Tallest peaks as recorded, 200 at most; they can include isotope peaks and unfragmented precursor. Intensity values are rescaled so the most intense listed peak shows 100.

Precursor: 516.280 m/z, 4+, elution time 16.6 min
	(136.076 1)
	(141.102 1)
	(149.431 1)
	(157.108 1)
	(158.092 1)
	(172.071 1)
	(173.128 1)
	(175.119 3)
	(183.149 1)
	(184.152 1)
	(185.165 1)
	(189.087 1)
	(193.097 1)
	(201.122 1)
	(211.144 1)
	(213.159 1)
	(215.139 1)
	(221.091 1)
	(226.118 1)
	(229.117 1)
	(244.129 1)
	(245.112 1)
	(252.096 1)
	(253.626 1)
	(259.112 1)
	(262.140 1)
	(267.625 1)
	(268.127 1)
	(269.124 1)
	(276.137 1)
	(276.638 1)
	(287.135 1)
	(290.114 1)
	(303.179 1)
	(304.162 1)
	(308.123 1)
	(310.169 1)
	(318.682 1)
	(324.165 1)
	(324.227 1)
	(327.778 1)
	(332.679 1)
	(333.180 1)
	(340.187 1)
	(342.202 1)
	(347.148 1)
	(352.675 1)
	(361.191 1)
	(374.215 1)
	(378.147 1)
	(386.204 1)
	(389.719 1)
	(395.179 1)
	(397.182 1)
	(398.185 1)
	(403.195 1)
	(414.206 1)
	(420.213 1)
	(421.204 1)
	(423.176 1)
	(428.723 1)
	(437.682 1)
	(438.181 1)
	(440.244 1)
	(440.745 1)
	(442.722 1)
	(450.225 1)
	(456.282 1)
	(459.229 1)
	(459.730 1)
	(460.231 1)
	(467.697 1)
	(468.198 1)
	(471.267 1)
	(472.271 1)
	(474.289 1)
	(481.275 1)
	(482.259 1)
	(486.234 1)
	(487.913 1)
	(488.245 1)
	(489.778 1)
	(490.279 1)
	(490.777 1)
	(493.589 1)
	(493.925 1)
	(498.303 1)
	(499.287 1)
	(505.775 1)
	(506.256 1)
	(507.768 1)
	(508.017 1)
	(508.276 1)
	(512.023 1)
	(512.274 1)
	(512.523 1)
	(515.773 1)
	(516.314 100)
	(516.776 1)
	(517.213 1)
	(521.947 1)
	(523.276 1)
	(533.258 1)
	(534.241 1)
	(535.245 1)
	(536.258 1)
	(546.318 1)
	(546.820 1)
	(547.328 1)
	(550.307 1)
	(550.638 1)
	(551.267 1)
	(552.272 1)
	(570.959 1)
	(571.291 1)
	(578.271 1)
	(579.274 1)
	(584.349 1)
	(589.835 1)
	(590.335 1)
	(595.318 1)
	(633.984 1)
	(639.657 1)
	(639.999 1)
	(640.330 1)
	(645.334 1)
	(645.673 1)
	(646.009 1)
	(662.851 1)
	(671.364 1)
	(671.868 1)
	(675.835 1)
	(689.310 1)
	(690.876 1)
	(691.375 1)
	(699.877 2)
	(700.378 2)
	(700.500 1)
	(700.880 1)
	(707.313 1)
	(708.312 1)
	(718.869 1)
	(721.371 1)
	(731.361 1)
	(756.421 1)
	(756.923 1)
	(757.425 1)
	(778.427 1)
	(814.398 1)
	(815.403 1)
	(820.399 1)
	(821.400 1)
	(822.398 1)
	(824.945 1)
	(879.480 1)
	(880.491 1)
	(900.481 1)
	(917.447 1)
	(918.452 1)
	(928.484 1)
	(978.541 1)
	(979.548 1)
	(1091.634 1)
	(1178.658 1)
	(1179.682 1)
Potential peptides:
* KGNNHLGYSLVTH(+57.02)IPAGAR (prob. 0.90)
PTMs: carbamidomethylation on H13
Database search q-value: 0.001
Protein: ADAMTS-like protein 2 (Adamtsl2, Q7TSK7)
Protein positions: 222-240
Neutral mass: 2061.091 Da
Peak assignments: 175.119 y(1), 699.877 y(13) 2+, 700.378 y(13) 2+ iso1, 471.267 y(5), 551.267 b(5), 589.835 y(11) 2+, 512.274 precursor-NH3 4+ iso1, 534.241 b(5)-NH3, 645.673 y(18) 3+ iso1, 590.335 y(11) 2+ iso1, 645.334 y(18) 3+, 183.149 internal IP-CO, 211.144 internal IP, 756.421 y(14) 2+, 879.480 y(8), 440.244 y(8) 2+, 700.880 y(13) 2+ iso2, 671.364 y(12) 2+, 512.023 precursor-NH3 4+, 489.778 y(9) 2+, 756.923 y(14) 2+ iso1, 213.159 internal LV, 276.137 b(5) 2+, 267.625 b(5)-NH3 2+, 646.009 y(18) 3+ iso2, 546.318 y(10) 2+, 136.076 imm(Y), 397.182 b(4)-NH3, 512.523 precursor-NH3 4+ iso2, 978.541 y(9), 185.165 internal LV-CO, 778.427 y(7), 472.271 y(5) iso1, 880.491 y(8) iso1, 671.868 y(12) 2+ iso1, 552.272 b(5) iso1, 546.820 y(10) 2+ iso1, 493.589 b(13) 3+, 490.279 y(9) 2+ iso1, 158.092 y(1)-NH3, 332.679 b(6) 2+, 535.245 b(5)-NH3 iso1, 979.548 y(9) iso1, 690.876 y(13)-H2O 2+, 440.745 y(8) 2+ iso1, 308.123 internal GYS, 691.375 y(13)-H2O 2+ iso1, 757.425 y(14) 2+ iso2, 584.349 y(6), 193.097 internal GY-CO, 361.191 b(7) 2+, 172.071 internal GN, 389.719 y(7) 2+, 226.118 internal PAG, 374.215 y(4), 1178.658 y(11), 276.638 b(5) 2+ iso1, 201.122 internal SL, 1091.634 y(10), 423.176 internal GNNH, 221.091 internal GY, 731.361 b(13)-NH3 2+, 324.165 b(6)-NH3 2+, 157.108 y(1)-H2O, 550.307 y(15) 3+, 523.276 a(5), 414.206 b(4), 290.114 internal GYS-H2O, 268.127 b(5)-NH3 2+ iso1, 352.675 b(7)-NH3 2+, 490.777 y(9) 2+ iso2, 442.722 b(8) 2+, 421.204 internal LGYS, 721.371 b(7), 662.851 y(12)-NH3 2+, 398.185 b(4)-NH3 iso1, 173.128 internal SL-CO, 533.258 b(5)-H2O, 184.152 internal IP-CO iso1, 486.234 b(9) 2+, 333.180 b(6) 2+ iso1, 303.179 y(3), 493.925 b(13) 3+ iso1, 824.945 y(15) 2+

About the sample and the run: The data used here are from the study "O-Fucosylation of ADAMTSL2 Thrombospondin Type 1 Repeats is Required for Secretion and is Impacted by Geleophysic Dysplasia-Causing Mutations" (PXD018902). The specimen is from Mus musculus. Sample details: strain: HEK293T (expression host); material: purified recombinant ADAMTSL2-Myc-6xHis protein. Digestion enzyme: trypsin. Instrument: Q Exactive, HCD.